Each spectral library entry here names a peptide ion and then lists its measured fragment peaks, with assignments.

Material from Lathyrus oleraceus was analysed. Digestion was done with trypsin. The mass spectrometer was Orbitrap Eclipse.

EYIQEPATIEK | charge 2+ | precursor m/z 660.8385
picco 101.071: 3 <immonium Q>;
picco 120.081: 6;
picco 129.102: 8 <y(1)-H2O>;
picco 130.085: 4 <y(1)-NH3>;
picco 136.075: 10 <immonium Y>;
picco 143.118: 3;
picco 147.112: 7 <y(1)>;
picco 175.119: 4;
picco 219.080: 3;
picco 230.113: 5 <internal-QE-CO>;
picco 240.097: 3 <internal-QE-H2O>;
picco 241.081: 4;
picco 242.150: 15 <internal-IQ>;
picco 247.108: 16;
picco 249.161: 4;
picco 252.134: 4 <internal-PAT-H2O>;
picco 258.108: 12 <internal-QE>;
picco 258.145: 6 <y(2)-H2O>;
picco 265.118: 58 <a(2)>;
picco 270.144: 4 <internal-PAT>;
picco 275.103: 16 <b(2)-H2O>;
picco 276.157: 6 <y(2)>;
picco 293.114: 29 <b(2)>;
picco 329.693: 6 <y(6)^2+>;
picco 355.235: 3;
picco 358.210: 5;
picco 360.191: 7;
picco 363.165: 3;
picco 365.220: 4;
picco 371.193: 6 <internal-IQE>;
picco 383.229: 4 <internal-PATI>;
picco 388.187: 8 <b(3)-H2O>;
picco 389.239: 9 <y(3)>;
picco 405.213: 4 <internal-YIQ>;
picco 406.198: 3 <b(3)>;
picco 449.238: 11 <y(8)-H2O^2+>;
picco 490.287: 10 <y(4)>;
picco 492.208: 4;
picco 494.262: 4;
picco 512.273: 9 <internal-PATIE>;
picco 514.785: 3 <y(9)^2+>;
picco 516.246: 3 <b(4)-H2O>;
picco 524.653: 3;
picco 540.647: 4;
picco 541.655: 6;
picco 542.656: 24;
picco 561.321: 4 <y(5)>;
picco 569.645: 3;
picco 614.642: 5;
picco 622.323: 4;
picco 640.351: 6;
picco 645.289: 4 <b(5)-H2O>;
picco 658.378: 100 <y(6)>;
picco 751.381: 3;
picco 769.407: 20 <y(7)-H2O>;
picco 787.420: 35 <y(7)>;
picco 795.401: 4;
picco 897.464: 8 <y(8)-H2O>;
picco 898.453: 32 <y(8)-NH3>;
picco 915.478: 34 <y(8)>;
picco 993.524: 3;
picco 1022.538: 3;
picco 1028.562: 20 <y(9)>;
picco 1045.542: 4
Chance of being right: 0.99

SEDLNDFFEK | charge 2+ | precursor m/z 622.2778
picco 86.096: 7 <immonium L/I>;
picco 98.060: 3;
picco 102.055: 4 <immonium E>;
picco 120.081: 18 <immonium F>;
picco 126.055: 23;
picco 129.102: 11 <y(1)-H2O>;
picco 130.086: 9 <y(1)-NH3>;
picco 136.076: 3;
picco 144.065: 3;
picco 147.113: 17 <y(1)>;
picco 154.050: 17;
picco 171.076: 30;
picco 183.113: 3;
picco 189.087: 100 <a(2)>;
picco 199.071: 5 <b(2)-H2O>;
picco 200.140: 8 <internal-LN-CO>;
picco 201.124: 18 <internal-DL-CO>;
picco 217.082: 59 <b(2)>;
picco 221.129: 7;
picco 227.066: 4 <internal-ED-H2O>;
picco 228.134: 4 <internal-LN>;
picco 229.119: 5 <internal-DL>;
picco 230.078: 6 <internal-ND>;
picco 233.165: 3;
picco 240.135: 4;
picco 245.077: 6 <internal-ED>;
picco 246.181: 4;
picco 249.124: 3 <internal-FE-CO>;
picco 258.145: 13 <y(2)-H2O>;
picco 263.104: 3 <internal-DF>;
picco 276.156: 14 <y(2)>;
picco 277.119: 5 <internal-FE>;
picco 314.099: 8 <b(3)-H2O>;
picco 332.110: 63 <b(3)>;
picco 343.162: 8 <y(5)^2+>;
picco 377.146: 15 <internal-NDF>;
picco 410.170: 4 <internal-DFF>;
picco 417.199: 4;
picco 423.225: 37 <y(3)>;
picco 445.203: 4;
picco 458.190: 11 <internal-DLND>;
picco 524.212: 5 <internal-NDFF>;
picco 560.236: 6;
picco 569.224: 4;
picco 570.294: 31 <y(4)>;
picco 577.263: 4;
picco 605.257: 7;
picco 653.260: 4;
picco 685.320: 27 <y(5)>;
picco 717.311: 3;
picco 752.325: 4;
picco 782.337: 10 <y(6)-NH3>;
picco 783.896: 3;
picco 799.363: 62 <y(6)>;
picco 818.913: 3;
picco 819.413: 5;
picco 894.463: 4;
picco 912.446: 40 <y(7)>;
picco 983.483: 4;
picco 995.522: 6;
picco 1009.464: 5 <y(8)-H2O>;
picco 1010.443: 6 <y(8)-NH3>;
picco 1027.473: 98 <y(8)>;
picco 1138.502: 3 <y(9)-H2O>
Chance of being right: 0.99

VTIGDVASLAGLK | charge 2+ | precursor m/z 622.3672
picco 86.096: 15 <immonium L/I>;
picco 120.081: 2;
picco 128.107: 11;
picco 129.102: 2 <y(1)-H2O>;
picco 136.076: 1;
picco 138.091: 2;
picco 143.118: 2 <internal-IG-CO>;
picco 147.113: 3 <y(1)>;
picco 155.118: 2;
picco 169.133: 1;
picco 171.113: 3 <internal-IG>;
picco 173.128: 29 <a(2)>;
picco 183.113: 9 <b(2)-H2O>;
picco 187.107: 2;
picco 187.144: 20 <internal-TI-CO>;
picco 197.129: 1 <internal-TI-H2O>;
picco 201.123: 24 <b(2)>;
picco 215.139: 5 <internal-TI>;
picco 260.197: 1 <y(2)>;
picco 272.161: 2 <internal-TIG>;
picco 286.140: 10 <internal-IGD>;
picco 296.197: 9 <b(3)-H2O>;
picco 314.134: 1;
picco 317.219: 7 <y(3)>;
picco 343.161: 2 <internal-GDVA>;
picco 355.162: 1;
picco 357.214: 4;
picco 371.230: 2 <b(4)>;
picco 385.208: 2 <internal-IGDV>;
picco 387.188: 2 <internal-TIGD>;
picco 388.256: 9 <y(4)>;
picco 454.230: 2;
picco 468.246: 3 <b(5)-H2O>;
picco 486.256: 2 <b(5)>;
picco 501.340: 3 <y(5)>;
picco 522.810: 3;
picco 525.269: 2;
picco 543.277: 1;
picco 544.281: 1;
picco 567.312: 1 <b(6)-H2O>;
picco 588.372: 11 <y(6)>;
picco 596.305: 1;
picco 613.309: 3;
picco 613.861: 2;
picco 653.325: 1;
picco 659.408: 23 <y(7)>;
picco 660.411: 26;
picco 671.332: 1;
picco 704.318: 4;
picco 758.475: 10 <y(8)>;
picco 759.479: 16;
picco 767.413: 2;
picco 784.413: 1;
picco 785.422: 2;
picco 873.502: 10 <y(9)>;
picco 874.505: 19;
picco 913.517: 2;
picco 930.523: 38 <y(10)>;
picco 931.527: 100;
picco 1026.595: 1;
picco 1043.607: 9 <y(11)>;
picco 1044.610: 49;
picco 1145.656: 7;
picco 1155.641: 2
Chance of being right: 0.99